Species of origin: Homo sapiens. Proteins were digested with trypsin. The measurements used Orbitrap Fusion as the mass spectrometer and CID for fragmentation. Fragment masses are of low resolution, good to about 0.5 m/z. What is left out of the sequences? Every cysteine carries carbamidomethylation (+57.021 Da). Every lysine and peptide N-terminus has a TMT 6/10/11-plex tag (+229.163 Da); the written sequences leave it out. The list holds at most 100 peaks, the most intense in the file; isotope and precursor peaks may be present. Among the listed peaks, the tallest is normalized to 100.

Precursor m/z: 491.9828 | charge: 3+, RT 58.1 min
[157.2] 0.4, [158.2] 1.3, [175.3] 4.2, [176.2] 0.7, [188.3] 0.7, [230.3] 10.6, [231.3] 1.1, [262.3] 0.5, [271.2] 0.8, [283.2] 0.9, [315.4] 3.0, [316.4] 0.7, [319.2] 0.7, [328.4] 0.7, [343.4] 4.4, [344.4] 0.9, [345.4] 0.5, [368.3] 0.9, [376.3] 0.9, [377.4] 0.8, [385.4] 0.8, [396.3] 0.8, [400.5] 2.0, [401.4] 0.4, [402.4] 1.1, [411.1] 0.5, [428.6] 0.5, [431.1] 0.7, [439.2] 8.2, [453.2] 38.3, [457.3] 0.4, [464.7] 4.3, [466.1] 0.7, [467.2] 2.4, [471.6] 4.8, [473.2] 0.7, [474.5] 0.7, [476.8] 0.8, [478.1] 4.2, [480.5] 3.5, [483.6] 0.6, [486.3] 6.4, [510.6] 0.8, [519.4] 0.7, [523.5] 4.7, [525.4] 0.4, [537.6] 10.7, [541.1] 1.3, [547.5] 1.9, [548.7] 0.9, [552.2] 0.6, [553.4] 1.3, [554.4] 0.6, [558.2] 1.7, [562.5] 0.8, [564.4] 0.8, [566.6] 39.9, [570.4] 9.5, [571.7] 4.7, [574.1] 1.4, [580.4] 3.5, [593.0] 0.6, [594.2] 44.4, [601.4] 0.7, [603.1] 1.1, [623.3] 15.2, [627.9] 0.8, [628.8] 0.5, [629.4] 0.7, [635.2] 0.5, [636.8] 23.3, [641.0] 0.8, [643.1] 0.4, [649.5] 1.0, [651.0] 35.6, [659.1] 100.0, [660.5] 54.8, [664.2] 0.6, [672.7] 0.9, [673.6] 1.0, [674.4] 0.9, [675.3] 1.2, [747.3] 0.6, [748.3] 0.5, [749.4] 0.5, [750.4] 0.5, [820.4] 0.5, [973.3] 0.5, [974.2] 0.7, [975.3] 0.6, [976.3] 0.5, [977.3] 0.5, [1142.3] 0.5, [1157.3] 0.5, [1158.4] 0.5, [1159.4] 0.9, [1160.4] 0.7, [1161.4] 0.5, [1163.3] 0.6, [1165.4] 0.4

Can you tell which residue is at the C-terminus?
Arginine, i.e. R.

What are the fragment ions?
175.3 = y1 +R; 570.4 = y6; 464.7 = y7^2+ +K; 566.6 = y9^2+ +GF; 343.4 = b1 +I; 453.2 = b4^2+ +GFK; 594.2 = b8^2+; 315.4 = a1; 486.3 = parent-H2O^3+

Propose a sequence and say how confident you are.
IGFKPAGGIR (very strong)

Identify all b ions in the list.
b1, b4 and b8.

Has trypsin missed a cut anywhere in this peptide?
No.